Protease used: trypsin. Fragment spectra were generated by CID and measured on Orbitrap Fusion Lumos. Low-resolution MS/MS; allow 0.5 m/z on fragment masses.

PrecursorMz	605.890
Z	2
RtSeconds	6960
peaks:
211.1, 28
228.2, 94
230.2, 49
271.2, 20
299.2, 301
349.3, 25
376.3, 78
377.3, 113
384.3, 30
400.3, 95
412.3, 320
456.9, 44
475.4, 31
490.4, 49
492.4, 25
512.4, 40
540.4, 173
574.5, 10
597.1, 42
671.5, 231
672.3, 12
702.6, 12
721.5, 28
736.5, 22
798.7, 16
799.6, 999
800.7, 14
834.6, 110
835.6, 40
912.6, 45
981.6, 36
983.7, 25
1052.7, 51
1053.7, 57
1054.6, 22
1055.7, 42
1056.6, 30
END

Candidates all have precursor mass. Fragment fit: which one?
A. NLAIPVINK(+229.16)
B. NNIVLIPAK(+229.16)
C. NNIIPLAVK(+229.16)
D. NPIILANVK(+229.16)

Choose A, NLAIPVINK(+229.16). Per candidate, the matched b and y ions number 14 for A, 2 for B, 4 for C and 4 for D.

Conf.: 0.99
Labelled peaks: 211.1: b(2)-NH3, 228.2: b(2), 271.2: a(3), 299.2: b(3), 376.3: y(1), 384.3: a(4), 400.3: y(5)(2+), 412.3: b(4), 456.9: y(6)(2+), 490.4: y(2), 540.4: y(8)-NH3(2+) or y(8)-H2O(2+), 597.1: precursor-H2O(2+), 721.5: b(7), 799.6: y(5), 800.7: y(5) M+1, 835.6: b(8), 912.6: y(6), 983.7: y(7)